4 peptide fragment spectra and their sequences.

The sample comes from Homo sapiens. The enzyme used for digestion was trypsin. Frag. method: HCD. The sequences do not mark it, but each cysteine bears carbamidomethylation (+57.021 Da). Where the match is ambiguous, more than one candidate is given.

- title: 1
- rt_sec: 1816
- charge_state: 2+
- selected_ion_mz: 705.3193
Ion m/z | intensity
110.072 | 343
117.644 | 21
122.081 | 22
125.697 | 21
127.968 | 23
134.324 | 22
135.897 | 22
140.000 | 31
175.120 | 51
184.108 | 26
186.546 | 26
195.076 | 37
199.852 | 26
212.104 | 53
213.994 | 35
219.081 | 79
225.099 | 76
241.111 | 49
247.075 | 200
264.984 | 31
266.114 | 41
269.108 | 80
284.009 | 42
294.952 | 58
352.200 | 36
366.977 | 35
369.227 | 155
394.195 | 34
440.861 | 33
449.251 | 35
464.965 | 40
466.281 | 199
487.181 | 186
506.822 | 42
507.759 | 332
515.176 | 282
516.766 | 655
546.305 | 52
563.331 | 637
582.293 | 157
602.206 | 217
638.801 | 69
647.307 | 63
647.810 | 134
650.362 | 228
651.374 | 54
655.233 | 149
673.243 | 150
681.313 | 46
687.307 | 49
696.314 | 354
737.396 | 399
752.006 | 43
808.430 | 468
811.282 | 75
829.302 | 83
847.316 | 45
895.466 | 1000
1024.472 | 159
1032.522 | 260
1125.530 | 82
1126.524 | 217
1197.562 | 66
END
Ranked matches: {"DMMHSASSPPPPR": "99%"}
Chemical formula: C58H92N18O19S2
Protein: Interleukin-12 receptor subunit beta-2 (IL12RB2, Q99665)
Neutral mass: 1408.624 Da
Annotated peaks: Imm-H 110.07, y1 175.12, a2 219.08, int HS 225.10, int MH-CO 241.11, b2 247.08, int MH 269.11, y3-NH3 352.20, y3 369.23, y4-NH3 449.25, y4 466.28, a4 487.18, y10-H2O(2+) 507.76, b4 515.18, y10(2+) 516.77, y5-NH3 546.31, y5 563.33, y11(2+) 582.29, b5 602.21, y12-H2O(2+) 638.80, y12(2+) 647.81, y6 650.36, b6-H2O 655.23, b6 673.24, precursor-H2O(2+) 696.31, y7 737.40, y8 808.43, b8-H2O 829.30, b8 847.32, y9 895.47, y10 1032.52

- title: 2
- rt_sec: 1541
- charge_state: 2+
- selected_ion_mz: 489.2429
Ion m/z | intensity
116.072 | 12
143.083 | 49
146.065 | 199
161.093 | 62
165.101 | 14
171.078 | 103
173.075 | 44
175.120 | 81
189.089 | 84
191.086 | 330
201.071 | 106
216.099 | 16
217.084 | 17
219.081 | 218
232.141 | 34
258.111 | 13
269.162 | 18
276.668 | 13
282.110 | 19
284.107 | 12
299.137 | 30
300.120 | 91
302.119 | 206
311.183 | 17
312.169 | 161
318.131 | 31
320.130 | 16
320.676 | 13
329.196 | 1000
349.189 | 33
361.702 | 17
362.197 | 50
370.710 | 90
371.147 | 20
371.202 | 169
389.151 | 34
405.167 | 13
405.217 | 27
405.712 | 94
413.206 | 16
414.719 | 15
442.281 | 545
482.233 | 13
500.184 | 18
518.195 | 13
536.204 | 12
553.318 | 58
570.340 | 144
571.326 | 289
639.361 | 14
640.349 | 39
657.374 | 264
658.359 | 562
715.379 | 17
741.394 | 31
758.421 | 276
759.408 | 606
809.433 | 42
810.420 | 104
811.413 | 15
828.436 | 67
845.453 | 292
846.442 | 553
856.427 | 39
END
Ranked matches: {"MSTSQ(deam)IPGR": "99%"}
Chemical formula: C39H68N12O15S
Protein: Casein kinase I isoform delta (CSNK1D, P48730)
Neutral mass: 976.471 Da
Annotated peaks: int ST-CO 161.09, int ST-H2O 171.08, y1 175.12, int ST 189.09, a2 191.09, b2-H2O 201.07, int SQ(deam) 217.08, b2 219.08, y2 232.14, int TSQ(deam)-H2O 300.12, b3-H2O 302.12, y3-H2O 311.18, y3-NH3 312.17, int TSQ(deam) 318.13, b3 320.13, y6-H2O(2+) 320.68, y3 329.20, y7-H2O(2+) 371.20, b4-H2O 389.15, int STSQ(deam) 405.17, y8-H2O(2+) 414.72, y4 442.28, b5-H2O 518.20, b5 536.20, y5 571.33, y6-H2O 640.35, y6 658.36, y7-H2O 741.39, y7 759.41, y8-H2O 828.44, y8 846.44

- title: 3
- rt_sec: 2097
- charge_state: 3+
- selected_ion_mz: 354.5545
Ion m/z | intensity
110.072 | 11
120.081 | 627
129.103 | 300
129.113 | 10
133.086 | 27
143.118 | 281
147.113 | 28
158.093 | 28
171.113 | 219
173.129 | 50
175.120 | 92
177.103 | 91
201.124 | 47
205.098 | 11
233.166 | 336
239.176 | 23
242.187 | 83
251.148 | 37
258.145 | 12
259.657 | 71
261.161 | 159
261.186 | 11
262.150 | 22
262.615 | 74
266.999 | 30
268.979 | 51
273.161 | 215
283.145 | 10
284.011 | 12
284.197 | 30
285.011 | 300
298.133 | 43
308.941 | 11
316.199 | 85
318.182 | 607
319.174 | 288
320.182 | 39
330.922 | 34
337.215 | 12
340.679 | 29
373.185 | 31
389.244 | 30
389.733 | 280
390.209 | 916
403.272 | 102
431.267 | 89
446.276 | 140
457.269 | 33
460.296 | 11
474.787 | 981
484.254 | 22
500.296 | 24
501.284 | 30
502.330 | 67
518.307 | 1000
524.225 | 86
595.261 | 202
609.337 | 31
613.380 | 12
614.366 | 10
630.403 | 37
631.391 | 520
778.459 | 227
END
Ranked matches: {"IGLFIKAGSR": "99%"}
Chemical formula: C49H84N14O12
Protein: Cytochrome b-c1 complex subunit 2, mitochondrial (UQCRC2, P22695)
Neutral mass: 1060.642 Da
Annotated peaks: Imm-F 120.08, Imm-R 129.11, a2 143.12, y1-NH3 158.09, b2 171.11, y1 175.12, int LF-CO 233.17, int IK 242.19, y5(2+) 259.66, int LF 261.16, y2 262.15, b3 284.20, y6(2+) 316.20, int GLF 318.18, y3 319.17, y4-NH3 373.19, y7(2+) 389.73, y4 390.21, a4 403.27, b4 431.27, y8(2+) 446.28, int FIKA 460.30, y9(2+) 474.79, y5-H2O 500.30, y5-NH3 501.28, y5 518.31, y6-H2O 613.38, y6-NH3 614.37, y6 631.39, y7 778.46

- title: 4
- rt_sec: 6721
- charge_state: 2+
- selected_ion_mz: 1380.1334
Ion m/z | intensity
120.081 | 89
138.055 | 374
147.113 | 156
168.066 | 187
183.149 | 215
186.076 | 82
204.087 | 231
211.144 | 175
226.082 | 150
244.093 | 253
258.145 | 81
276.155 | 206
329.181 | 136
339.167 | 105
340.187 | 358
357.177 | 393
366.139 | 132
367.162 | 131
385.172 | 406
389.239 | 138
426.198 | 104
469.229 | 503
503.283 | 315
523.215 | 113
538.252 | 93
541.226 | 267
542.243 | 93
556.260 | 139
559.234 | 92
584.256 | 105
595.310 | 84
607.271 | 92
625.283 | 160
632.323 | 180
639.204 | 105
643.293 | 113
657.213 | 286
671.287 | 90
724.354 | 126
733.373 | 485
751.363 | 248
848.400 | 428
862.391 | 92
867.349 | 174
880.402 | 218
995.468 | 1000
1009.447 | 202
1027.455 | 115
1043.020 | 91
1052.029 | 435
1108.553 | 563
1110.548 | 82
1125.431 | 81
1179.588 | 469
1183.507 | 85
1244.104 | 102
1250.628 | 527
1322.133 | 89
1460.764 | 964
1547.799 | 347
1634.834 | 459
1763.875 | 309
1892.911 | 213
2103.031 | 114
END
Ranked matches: {"(ac)-SSSFSDTLEESSPIAAIFDTENLEK": "99%"}
Chemical formula: C119H183N27O48
Protein: Desmoplakin (DSP, P15924)
Neutral mass: 2758.252 Da
Annotated peaks: Imm-F 120.08, y1 147.11, int PI-CO 183.15, int PI 211.14, int EN-H2O 226.08, int EN 244.09, y2-H2O 258.15, y2 276.16, int ENL-H2O 339.17, int ENL 357.18, y3 389.24, y4 503.28, y5 632.32, y6 733.37, y7 848.40, y8 995.47, y9 1108.55, y10 1179.59, y11 1250.63, y13 1460.76, y14 1547.80, y15 1634.83, y16 1763.88, y17 1892.91